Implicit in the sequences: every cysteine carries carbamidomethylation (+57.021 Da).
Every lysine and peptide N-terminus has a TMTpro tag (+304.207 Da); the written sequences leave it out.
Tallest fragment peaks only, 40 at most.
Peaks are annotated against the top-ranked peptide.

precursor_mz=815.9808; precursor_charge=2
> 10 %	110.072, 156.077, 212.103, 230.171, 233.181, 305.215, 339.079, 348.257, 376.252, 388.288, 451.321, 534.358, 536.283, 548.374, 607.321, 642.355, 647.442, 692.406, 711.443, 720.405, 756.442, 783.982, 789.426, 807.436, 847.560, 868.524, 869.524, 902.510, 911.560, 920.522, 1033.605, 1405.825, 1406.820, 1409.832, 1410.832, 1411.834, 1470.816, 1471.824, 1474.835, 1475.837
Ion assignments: y1 +K 451.321, y3 +LM(ox) 711.443, y5 +SI 911.560, b1 +A 376.252, b2 +C 536.283, b3 +A 607.321, b4 +I 720.405, b5 +S 807.436, b6 +I 920.522, b7 +L 1033.605, y2-CH4SO 534.358, y3-CH4SO 647.442, y5-CH4SO 847.560, b5-H2O 789.426, b6-H2O 902.510, a1 348.257, a4 692.406, precursor-CH4SO²⁺ 783.982, intact tag 305.215
Likeliest peptide: ACAISILM(ox)K
ID confidence: confident, 99%
Precursor mass error: +1.7 ppm
Bond coverage: 8 of 8
Source protein: L-lactate dehydrogenase A chain (LDHA, P00338)
Peptide ends: one end was not made by the enzyme

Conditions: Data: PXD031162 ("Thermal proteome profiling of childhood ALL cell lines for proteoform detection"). Sample from Homo sapiens. Sample details: material: cells; health: childhood B cell precursor acute lymphoblastic leukemia; extract: soluble protein after heat treatment; fraction: 55. Proteins were subjected to digestion with trypsin. The instrument in this experiment was Q Exactive HF; ions were fragmented by HCD.